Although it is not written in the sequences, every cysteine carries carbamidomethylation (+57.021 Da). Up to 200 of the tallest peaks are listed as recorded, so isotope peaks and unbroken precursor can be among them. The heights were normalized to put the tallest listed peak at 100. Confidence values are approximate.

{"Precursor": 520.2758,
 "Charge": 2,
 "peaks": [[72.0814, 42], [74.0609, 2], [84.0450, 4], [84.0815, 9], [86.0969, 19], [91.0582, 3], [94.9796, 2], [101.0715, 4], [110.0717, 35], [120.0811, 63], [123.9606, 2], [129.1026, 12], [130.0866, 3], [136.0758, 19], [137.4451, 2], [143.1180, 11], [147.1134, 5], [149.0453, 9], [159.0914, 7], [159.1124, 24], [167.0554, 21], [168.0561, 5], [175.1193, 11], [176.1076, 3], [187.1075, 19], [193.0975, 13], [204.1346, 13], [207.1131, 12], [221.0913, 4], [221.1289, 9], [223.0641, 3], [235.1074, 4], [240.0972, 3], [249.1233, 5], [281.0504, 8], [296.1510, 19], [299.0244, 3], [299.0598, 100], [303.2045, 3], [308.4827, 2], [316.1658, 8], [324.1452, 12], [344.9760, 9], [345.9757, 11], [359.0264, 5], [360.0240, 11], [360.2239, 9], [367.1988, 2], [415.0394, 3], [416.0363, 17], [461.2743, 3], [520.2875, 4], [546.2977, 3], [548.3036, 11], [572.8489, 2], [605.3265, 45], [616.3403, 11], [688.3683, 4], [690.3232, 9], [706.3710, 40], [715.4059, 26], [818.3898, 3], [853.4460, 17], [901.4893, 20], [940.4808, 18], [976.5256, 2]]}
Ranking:
#1 VSFTGSTGVGK (confidence 0.99)
Molecular formula: C45H74N12O16; Theoretical neutral mass: 1038.5346 Da; Error: +2.4 ppm; Matched intensity: 42%; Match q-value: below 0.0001; Neutral mass: 1038.537 Da
Identified fragments: 72.0814 (imm(V)) | 74.0609 (imm(T)) | 84.0815 (imm(K-NH3)) | 120.0811 (imm(F)) | 129.1026 (y1-H2O) | 130.0866 (y1-NH3) | 147.1134 (y1) | 159.1124 (a2) | 187.1075 (b2) | 204.1346 (y2) | 303.2045 (y3) | 316.1658 (b3-H2O) | 360.2239 (y4) | 461.2743 (y5) | 548.3036 (y6) | 605.3265 (y7) | 688.3683 (y8-H2O) | 706.3710 (y8) | 818.3898 (b9-H2O) | 853.4460 (y9) | 940.4808 (y10)

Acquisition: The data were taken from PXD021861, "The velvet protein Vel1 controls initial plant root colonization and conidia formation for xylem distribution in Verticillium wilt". organism=Verticillium dahliae JR2. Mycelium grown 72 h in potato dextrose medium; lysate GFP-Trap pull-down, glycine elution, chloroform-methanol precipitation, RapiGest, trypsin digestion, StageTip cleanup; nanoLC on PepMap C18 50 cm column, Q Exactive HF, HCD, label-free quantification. Sample conditions: strain: JR2; material: mycelium; medium: potato dextrose medium; time: 72 h growth; extract: GFP-Trap affinity pull-down. The proteins were cleaved with trypsin. Instrument used: Q Exactive HF. Where isotope peaks gave a fragment's charge, it was converted to its singly charged m/z.